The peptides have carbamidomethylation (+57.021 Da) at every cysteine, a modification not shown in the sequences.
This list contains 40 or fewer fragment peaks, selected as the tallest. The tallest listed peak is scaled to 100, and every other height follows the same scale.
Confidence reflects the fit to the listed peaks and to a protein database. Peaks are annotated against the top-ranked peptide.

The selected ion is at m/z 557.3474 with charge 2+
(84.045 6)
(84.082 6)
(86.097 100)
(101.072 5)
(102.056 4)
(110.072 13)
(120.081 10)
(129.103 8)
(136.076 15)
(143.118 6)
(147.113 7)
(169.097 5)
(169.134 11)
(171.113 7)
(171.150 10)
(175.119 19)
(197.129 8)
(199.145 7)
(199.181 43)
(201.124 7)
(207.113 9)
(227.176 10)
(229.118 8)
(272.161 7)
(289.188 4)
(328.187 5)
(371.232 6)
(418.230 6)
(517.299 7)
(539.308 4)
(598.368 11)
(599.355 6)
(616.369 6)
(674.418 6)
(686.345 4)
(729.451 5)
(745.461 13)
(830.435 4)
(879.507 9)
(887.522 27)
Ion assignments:
86.10: immonium L/I
199.18: a2
887.52: y9
227.18: b2
171.15: int(VV-CO)
129.10: y1-H2O
229.12: int(VE)
517.30: y5
272.16: y3-NH3
147.11: y1
201.12: y2-NH3
199.15: int(VV)
371.23: int(SALV)
616.37: y6
84.05: immonium E-H2O
84.08: immonium K-NH3
418.23: y4
729.45: y7
328.19: int(VVE)
289.19: y3
102.06: immonium E
Putative peptide: LISALVVEAAK
Reliability: confident
Runners-up: n/a
Theoretical neutral mass: 1112.6805 Da | Share of listed intensity explained: 63% | Bond coverage: 7 of 10 | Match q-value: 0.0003 | Taxon: Streptomyces rimosus | Precursor neutral mass: 1112.680 Da | Stretches of unproven order: S3-A4

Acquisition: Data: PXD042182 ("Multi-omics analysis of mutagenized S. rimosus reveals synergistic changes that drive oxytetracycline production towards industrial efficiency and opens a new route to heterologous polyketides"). The sample derives from Streptomyces rimosus subsp. rimosus. Experimental condition: material: cells. Proteolysis was carried out with trypsin. Recorded on Q Exactive HF. Peaks come from MaxQuant's processed lists, in which most multiply charged fragments are given as 1+.